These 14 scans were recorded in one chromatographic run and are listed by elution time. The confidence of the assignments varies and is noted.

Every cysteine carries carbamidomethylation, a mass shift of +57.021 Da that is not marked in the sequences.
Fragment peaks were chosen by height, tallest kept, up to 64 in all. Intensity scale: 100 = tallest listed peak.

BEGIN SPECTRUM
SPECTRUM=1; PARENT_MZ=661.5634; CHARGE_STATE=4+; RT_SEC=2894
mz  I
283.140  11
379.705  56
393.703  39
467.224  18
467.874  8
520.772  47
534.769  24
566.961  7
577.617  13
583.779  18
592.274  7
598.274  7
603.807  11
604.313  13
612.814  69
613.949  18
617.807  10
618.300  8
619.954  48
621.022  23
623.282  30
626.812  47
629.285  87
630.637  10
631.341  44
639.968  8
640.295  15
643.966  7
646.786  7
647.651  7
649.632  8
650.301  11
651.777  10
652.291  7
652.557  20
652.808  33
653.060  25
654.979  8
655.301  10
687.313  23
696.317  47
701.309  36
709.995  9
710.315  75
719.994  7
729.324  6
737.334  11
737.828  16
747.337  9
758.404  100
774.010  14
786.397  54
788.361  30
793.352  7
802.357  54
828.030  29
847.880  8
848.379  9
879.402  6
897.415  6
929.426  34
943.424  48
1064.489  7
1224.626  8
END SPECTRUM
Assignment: no peptide assigned

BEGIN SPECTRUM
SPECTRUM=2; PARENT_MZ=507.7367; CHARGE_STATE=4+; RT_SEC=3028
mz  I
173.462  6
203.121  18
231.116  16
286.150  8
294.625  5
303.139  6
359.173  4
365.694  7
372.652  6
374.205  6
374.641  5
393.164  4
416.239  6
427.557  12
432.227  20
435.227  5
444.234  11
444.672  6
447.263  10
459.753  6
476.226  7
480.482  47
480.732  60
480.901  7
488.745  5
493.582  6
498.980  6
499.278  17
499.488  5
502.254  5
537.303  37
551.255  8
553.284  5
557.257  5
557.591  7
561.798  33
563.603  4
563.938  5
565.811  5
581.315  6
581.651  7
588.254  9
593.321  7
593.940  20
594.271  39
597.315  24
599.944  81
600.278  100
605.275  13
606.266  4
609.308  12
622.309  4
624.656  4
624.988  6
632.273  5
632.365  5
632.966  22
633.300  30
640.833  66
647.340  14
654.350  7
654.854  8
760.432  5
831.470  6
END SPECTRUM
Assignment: MVQS[Formyl]GGCSANDSREVFKK
Posterior probability: 35%
Lower-ranked matches: none
Identified fragments: 447.263 -> y7^2 | 561.798 -> y9^2 | 597.315 -> y10^2 | 640.833 -> y11^2 | 427.557 -> y11^3 | 480.901 -> y12^3 | 557.257 -> y15^3 | 599.944 -> y16^3 | 632.966 -> y17^3 | 231.116 -> b2 | 359.173 -> b3 | 553.284 -> y9-17^2 | 203.121 -> a2 | 557.591 -> y15^3 iso1 | 600.278 -> y16^3 iso1 | 633.300 -> y17^3 iso1

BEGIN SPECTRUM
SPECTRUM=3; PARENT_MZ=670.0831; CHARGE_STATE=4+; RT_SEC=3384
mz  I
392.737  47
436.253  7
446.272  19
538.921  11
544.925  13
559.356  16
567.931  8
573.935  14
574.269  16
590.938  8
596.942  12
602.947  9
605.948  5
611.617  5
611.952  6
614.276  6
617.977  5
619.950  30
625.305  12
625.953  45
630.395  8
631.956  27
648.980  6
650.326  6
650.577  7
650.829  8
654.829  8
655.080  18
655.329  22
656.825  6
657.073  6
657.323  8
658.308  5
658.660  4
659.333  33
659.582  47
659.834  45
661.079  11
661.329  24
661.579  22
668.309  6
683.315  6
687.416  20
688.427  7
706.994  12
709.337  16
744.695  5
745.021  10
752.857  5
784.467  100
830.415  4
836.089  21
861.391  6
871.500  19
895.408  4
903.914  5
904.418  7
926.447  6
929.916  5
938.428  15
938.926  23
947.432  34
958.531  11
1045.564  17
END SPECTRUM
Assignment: [Carbamyl]-QPQRDASPGRGSHSQSSSPGALTLGR
Posterior probability: 50%
Lower-ranked matches: none
Identified fragments: 446.272 -> y4 | 559.356 -> y5 | 630.395 -> y6 | 687.416 -> y7 | 784.467 -> y8 | 392.737 -> y8^2 | 871.500 -> y9 | 436.253 -> y9^2 | 958.531 -> y10 | 1045.564 -> y11 | 836.089 -> y25^3 | 668.309 -> b5 | 709.337 -> b13^2 | 752.857 -> b14^2 | 544.925 -> b15^3 | 573.935 -> b16^3 | 903.914 -> b17^2 | 602.947 -> b17^3 | 947.432 -> b18^2 | 631.956 -> b18^3 | 683.315 -> b20^3 | 706.994 -> b21^3 | 744.695 -> b22^3 | 895.408 -> b17-17^2 | 938.428 -> b18-18^2 | 938.926 -> b18-17^2 | 574.269 -> b16^3 iso1 | 904.418 -> b17^2 iso1

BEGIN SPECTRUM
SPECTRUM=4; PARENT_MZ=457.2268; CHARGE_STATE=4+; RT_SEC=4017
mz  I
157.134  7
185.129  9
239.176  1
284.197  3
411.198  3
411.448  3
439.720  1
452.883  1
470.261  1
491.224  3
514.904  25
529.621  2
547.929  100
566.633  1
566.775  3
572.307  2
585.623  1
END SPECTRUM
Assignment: ALVADSHPES[Formyl]ERISMR
Posterior probability: 20%
Lower-ranked matches: ALVADSHPESERIS[Formyl]MR (confidence 20%)
Identified fragments for the first candidate: 566.775 -> y9^2 | 452.883 -> y11^3 | 491.224 -> y12^3 | 514.904 -> y13^3 | 547.929 -> y14^3 | 411.198 -> y14^4 | 585.623 -> y15^3 | 185.129 -> b2 | 284.197 -> b3 | 470.261 -> b5 | 157.134 -> a2 | 411.448 -> y14^4 iso1

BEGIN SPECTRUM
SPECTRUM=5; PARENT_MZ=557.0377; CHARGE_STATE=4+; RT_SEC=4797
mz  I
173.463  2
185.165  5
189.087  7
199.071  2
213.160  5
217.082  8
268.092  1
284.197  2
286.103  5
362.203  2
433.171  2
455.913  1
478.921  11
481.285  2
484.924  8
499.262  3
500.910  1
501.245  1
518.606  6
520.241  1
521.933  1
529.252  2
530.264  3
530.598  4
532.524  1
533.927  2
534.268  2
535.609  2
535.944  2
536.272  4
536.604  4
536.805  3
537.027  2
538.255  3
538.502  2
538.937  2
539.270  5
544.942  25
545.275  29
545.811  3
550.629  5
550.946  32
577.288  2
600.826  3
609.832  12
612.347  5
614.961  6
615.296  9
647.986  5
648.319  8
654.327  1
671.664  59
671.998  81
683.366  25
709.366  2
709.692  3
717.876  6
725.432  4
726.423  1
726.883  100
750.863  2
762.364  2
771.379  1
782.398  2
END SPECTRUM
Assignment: unknown

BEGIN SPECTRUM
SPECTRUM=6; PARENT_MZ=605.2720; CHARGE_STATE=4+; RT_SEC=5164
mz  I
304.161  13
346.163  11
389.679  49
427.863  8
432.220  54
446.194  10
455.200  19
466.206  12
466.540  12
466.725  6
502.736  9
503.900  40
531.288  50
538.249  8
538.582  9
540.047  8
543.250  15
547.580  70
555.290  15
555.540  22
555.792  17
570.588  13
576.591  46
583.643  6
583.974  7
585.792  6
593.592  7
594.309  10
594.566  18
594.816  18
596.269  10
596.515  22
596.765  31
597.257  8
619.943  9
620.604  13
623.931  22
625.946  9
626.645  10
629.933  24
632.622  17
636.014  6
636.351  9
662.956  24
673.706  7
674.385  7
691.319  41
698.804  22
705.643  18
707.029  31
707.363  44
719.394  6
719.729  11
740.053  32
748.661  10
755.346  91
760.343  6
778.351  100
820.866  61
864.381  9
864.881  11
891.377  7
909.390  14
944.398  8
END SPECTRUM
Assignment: [Formyl]-RIDDGH[Oxidation]RLCNDLMSCVQER
Posterior probability: 40%
Lower-ranked matches: none
Identified fragments: 304.161 -> y2 | 432.220 -> y3 | 531.288 -> y4 | 691.319 -> y5 | 346.163 -> y5^2 | 778.351 -> y6 | 389.679 -> y6^2 | 909.390 -> y7 | 455.200 -> y7^2 | 427.863 -> b10^3 | 698.804 -> b11^2 | 466.206 -> b11^3 | 755.346 -> b12^2 | 503.900 -> b12^3 | 820.866 -> b13^2 | 547.580 -> b13^3 | 864.381 -> b14^2 | 576.591 -> b14^3 | 944.398 -> b15^2 | 629.933 -> b15^3 | 662.956 -> b16^3 | 705.643 -> b17^3 | 748.661 -> b18^3 | 760.343 -> y6-18 | 891.377 -> y7-18 | 446.194 -> y7-18^2 | 502.736 -> y8-18^2 | 466.540 -> b11^3 iso1 | 864.881 -> b14^2 iso1

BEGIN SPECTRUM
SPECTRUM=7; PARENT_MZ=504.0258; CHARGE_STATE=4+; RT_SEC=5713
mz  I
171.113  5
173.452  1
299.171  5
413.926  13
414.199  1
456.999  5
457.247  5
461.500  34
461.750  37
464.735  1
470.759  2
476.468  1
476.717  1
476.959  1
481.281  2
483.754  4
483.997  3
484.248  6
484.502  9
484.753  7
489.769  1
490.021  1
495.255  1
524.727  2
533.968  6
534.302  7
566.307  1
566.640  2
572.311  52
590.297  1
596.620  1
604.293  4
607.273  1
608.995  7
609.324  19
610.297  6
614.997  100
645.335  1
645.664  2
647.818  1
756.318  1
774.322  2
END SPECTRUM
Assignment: no reliable match

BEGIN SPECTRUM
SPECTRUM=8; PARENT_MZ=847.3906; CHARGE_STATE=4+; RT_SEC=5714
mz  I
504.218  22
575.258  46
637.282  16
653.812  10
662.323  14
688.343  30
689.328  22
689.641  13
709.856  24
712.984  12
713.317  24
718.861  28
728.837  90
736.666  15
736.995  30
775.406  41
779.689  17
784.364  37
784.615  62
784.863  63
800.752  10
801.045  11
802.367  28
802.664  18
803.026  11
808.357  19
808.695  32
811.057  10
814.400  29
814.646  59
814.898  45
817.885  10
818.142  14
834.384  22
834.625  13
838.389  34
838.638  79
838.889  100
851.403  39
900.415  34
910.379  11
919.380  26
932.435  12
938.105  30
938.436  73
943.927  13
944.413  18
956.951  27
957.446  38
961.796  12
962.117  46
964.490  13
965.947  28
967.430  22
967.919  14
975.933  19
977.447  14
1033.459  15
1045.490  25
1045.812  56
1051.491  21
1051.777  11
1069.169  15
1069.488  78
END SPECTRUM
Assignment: RAEM[Oxidation]NGLAAQGR[Deamidated]YEGSGDGGAAAQSLYIANHAY
Posterior probability: 25%
Lower-ranked matches: R[Deamidated]AEM[Oxidation]NGLAAQGRYEGSGDGGAAAQSLYIANHAY (confidence 20%); RAEM[Oxidation]N[Deamidated]GLAAQGRYEGSGDGGAAAQSLYIANHAY (confidence 20%)
Identified fragments for the first candidate: 575.258 -> y5 | 688.343 -> y6 | 851.403 -> y7 | 964.490 -> y8 | 504.218 -> b4 | 1033.459 -> b21^2 | 712.984 -> b22^3 | 736.666 -> b23^3 | 808.357 -> b25^3 | 900.415 -> b27^3 | 938.105 -> b28^3 | 961.796 -> b29^3 | 1045.490 -> b31^3 | 1069.169 -> b32^3 | 834.384 -> y7-17 | 967.430 -> y20-18^2 | 967.919 -> y20-17^2 | 802.367 -> b15-18^2 | 713.317 -> b22^3 iso1 | 736.995 -> b23^3 iso1 | 808.695 -> b25^3 iso1 | 938.436 -> b28^3 iso1

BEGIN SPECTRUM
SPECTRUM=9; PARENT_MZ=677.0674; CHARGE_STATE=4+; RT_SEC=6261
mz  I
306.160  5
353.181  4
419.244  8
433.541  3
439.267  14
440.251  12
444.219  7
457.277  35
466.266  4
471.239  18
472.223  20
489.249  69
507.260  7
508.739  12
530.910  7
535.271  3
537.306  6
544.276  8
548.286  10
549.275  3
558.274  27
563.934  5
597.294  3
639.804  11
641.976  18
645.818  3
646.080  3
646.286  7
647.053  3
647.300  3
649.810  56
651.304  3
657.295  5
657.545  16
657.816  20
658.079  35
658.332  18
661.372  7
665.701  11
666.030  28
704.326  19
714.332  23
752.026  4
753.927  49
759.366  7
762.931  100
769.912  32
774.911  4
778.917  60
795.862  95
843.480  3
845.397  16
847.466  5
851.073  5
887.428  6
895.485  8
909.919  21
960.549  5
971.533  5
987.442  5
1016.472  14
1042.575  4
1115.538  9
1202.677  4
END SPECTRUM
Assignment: KLS[Formyl]ECLQEVYEPEWPGRDEANK
Posterior probability: 40%
Lower-ranked matches: none
Identified fragments: 649.810 -> y11^2 | 433.541 -> y11^3 | 714.332 -> y12^2 | 795.862 -> y13^2 | 530.910 -> y13^3 | 845.397 -> y14^2 | 563.934 -> y14^3 | 909.919 -> y15^2 | 646.286 -> b5 | 759.366 -> b6 | 887.428 -> b7 | 444.219 -> b7^2 | 1016.472 -> b8 | 508.739 -> b8^2 | 1115.538 -> b9 | 558.274 -> b9^2 | 639.804 -> b10^2 | 704.326 -> b11^2 | 987.442 -> b16^2

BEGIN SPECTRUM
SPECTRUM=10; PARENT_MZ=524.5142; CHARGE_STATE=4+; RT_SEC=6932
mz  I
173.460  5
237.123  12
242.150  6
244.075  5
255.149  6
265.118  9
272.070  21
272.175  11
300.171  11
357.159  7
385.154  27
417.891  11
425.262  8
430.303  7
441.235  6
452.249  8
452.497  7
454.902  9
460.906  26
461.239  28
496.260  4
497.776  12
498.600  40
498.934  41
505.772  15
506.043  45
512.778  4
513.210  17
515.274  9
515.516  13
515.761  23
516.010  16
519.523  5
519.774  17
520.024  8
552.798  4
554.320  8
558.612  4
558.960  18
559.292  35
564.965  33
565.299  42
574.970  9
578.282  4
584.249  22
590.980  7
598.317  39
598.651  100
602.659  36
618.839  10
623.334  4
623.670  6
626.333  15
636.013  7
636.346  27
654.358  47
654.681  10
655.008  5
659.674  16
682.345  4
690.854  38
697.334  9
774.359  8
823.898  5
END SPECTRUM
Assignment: ECLQALEFLHSN[Deamidated]QVIHR
Posterior probability: 55%
Lower-ranked matches: ECLQALEFLHSNQ[Deamidated]VIHR (confidence 25%)
Identified fragments for the first candidate: 425.262 -> y3 | 496.260 -> y8^2 | 552.798 -> y9^2 | 626.333 -> y10^2 | 417.891 -> y10^3 | 690.854 -> y11^2 | 460.906 -> y11^3 | 498.600 -> y12^3 | 564.965 -> y14^3 | 602.659 -> y15^3 | 452.249 -> y15^4 | 682.345 -> y11-17^2 | 272.070 -> b2-18 | 385.154 -> b3-18 | 513.210 -> b4-18 | 584.249 -> b5-18 | 697.334 -> b6-18 | 461.239 -> internal ALEF | 452.497 -> y15^4 iso1 | 498.934 -> y12^3 iso1 | 565.299 -> y14^3 iso1

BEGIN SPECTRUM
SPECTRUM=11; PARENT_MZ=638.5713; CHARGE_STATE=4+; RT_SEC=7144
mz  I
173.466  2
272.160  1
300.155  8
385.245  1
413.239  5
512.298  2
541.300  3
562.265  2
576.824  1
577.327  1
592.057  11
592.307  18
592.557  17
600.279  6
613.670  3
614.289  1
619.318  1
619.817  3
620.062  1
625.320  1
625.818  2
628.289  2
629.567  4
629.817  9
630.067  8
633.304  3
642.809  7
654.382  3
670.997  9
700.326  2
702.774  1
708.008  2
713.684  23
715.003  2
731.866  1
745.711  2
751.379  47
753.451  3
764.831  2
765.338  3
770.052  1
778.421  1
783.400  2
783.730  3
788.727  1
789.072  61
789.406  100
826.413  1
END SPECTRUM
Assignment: GEILQIVNREDPNWW[Dioxidation]QASHVK
Posterior probability: 35%
Lower-ranked matches: GEILQIVNREDPNW[Dioxidation]WQASHVK (confidence 35%)
Identified fragments for the first candidate: 642.809 -> y10^2 | 700.326 -> y11^2 | 562.265 -> y13^3 | 600.279 -> y14^3 | 633.304 -> y15^3 | 670.997 -> y16^3 | 713.684 -> y17^3 | 751.379 -> y18^3 | 789.072 -> y19^3 | 592.057 -> y19^4 | 300.155 -> b3 | 413.239 -> b4 | 541.300 -> b5 | 654.382 -> b6 | 753.451 -> b7 | 512.298 -> b9^2 | 576.824 -> b10^2 | 625.818 -> b11-17^2 | 272.160 -> a3 | 385.245 -> a4 | 577.327 -> b10^2 iso1 | 592.307 -> y19^4 iso1 | 592.557 -> y19^4 iso2 | 789.406 -> y19^3 iso1

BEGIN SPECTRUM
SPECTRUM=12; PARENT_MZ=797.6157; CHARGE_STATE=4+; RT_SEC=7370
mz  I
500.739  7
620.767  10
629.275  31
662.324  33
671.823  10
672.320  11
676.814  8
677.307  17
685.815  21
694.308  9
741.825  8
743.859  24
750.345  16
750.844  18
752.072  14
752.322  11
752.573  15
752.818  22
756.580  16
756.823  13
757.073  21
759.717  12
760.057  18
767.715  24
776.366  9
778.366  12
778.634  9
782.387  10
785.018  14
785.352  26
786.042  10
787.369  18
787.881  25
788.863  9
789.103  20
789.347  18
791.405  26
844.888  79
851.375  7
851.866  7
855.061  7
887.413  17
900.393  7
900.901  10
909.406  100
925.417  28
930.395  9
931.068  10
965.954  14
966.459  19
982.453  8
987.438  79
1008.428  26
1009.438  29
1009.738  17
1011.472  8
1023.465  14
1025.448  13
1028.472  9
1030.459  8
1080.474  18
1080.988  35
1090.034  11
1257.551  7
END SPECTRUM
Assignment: LNWDDRT[Formyl]VNDLEDSYGQQWTYEQRK
Posterior probability: 30%
Lower-ranked matches: none
Identified fragments: 662.324 -> y10^2 | 743.859 -> y11^2 | 787.369 -> y12^2 | 844.888 -> y13^2 | 909.406 -> y14^2 | 965.954 -> y15^2 | 1023.465 -> y16^2 | 1080.474 -> y17^2 | 925.417 -> y22^3 | 987.438 -> y23^3 | 1028.472 -> b8 | 1257.551 -> b10 | 629.275 -> b10^2 | 685.815 -> b11^2 | 750.345 -> b12^2 | 851.375 -> b14^2 | 1025.448 -> b17^2 | 778.366 -> y12-18^2 | 900.393 -> y14-18^2 | 900.901 -> y14-17^2 | 1011.472 -> b8-17 | 620.767 -> b10-17^2 | 676.814 -> b11-18^2 | 677.307 -> b11-17^2 | 741.825 -> b12-17^2 | 750.844 -> b12^2 iso1 | 966.459 -> y15^2 iso1

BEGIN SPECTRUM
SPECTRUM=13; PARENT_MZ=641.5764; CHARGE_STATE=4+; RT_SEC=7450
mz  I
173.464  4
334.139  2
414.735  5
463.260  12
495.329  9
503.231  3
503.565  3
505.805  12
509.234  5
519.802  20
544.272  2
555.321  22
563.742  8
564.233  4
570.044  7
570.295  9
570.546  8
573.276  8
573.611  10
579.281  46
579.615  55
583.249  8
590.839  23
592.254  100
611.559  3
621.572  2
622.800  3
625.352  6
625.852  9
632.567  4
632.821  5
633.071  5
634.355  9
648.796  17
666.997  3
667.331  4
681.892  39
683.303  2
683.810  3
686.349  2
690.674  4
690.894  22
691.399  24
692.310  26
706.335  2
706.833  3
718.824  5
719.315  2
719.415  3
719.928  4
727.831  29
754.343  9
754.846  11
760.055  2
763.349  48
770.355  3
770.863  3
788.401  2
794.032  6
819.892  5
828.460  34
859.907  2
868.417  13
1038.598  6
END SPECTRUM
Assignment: KGPLVFGEPIAASLGTDGTHYW[Dioxidation]SK
Posterior probability: 35%
Lower-ranked matches: none
Identified fragments: 563.742 -> y9^2 | 592.254 -> y10^2 | 648.796 -> y11^2 | 692.310 -> y12^2 | 727.831 -> y13^2 | 763.349 -> y14^2 | 509.234 -> y14^3 | 819.892 -> y15^2 | 868.417 -> y16^2 | 579.281 -> y16^3 | 495.329 -> b5 | 828.460 -> b8 | 414.735 -> b8^2 | 463.260 -> b9^2 | 1038.598 -> b10 | 519.802 -> b10^2 | 555.321 -> b11^2 | 590.839 -> b12^2 | 634.355 -> b13^2 | 690.894 -> b14^2 | 719.415 -> b15^2 | 583.249 -> y10-18^2 | 683.303 -> y12-18^2 | 718.824 -> y13-18^2 | 719.315 -> y13-17^2 | 754.343 -> y14-18^2 | 859.907 -> y16-17^2 | 625.352 -> b13-18^2 | 681.892 -> b14-18^2 | 334.139 -> internal FGE | 579.615 -> y16^3 iso1 | 625.852 -> b13-18^2 iso1 | 683.810 -> y12-18^2 iso1 | 691.399 -> b14^2 iso1 | 754.846 -> y14-18^2 iso1

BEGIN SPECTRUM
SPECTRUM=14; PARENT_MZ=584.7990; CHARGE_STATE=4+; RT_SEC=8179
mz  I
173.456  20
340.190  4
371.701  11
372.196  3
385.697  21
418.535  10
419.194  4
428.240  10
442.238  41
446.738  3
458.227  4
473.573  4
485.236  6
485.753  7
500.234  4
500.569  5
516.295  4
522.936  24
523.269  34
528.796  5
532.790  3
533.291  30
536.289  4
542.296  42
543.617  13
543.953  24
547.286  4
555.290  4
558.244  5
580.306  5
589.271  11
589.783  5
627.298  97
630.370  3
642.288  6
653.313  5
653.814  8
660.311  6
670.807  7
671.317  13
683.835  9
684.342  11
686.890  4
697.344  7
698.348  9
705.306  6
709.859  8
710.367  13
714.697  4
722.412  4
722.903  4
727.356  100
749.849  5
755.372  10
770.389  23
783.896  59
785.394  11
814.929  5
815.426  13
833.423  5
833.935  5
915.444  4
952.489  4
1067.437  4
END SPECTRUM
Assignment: KPVADCVISIPS[Formyl]FFTDAERR
Posterior probability: 20%
Lower-ranked matches: KPVADCVISIPSFFT[Formyl]DAERR (confidence 15%)
Identified fragments for the first candidate: 627.298 -> y10^2 | 418.535 -> y10^3 | 683.835 -> y11^2 | 727.356 -> y12^2 | 485.236 -> y12^3 | 783.896 -> y13^2 | 522.936 -> y13^3 | 833.423 -> y14^2 | 671.317 -> b6 | 770.389 -> b7 | 385.697 -> b7^2 | 442.238 -> b8^2 | 485.753 -> b9^2 | 542.296 -> b10^2 | 653.313 -> b6-18 | 952.489 -> b9-18 | 533.291 -> b10-18^2 | 642.288 -> internal PVADCV | 523.269 -> y13^3 iso1 | 684.342 -> y11^2 iso1

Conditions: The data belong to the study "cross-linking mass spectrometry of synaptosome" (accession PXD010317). Taxonomy: Mus musculus. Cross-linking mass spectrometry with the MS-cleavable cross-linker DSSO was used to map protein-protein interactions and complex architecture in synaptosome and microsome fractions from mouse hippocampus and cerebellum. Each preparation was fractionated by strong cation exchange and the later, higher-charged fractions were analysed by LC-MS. Protease used: trypsin. Instrument: LTQ Orbitrap Elite; fragmentation: CID.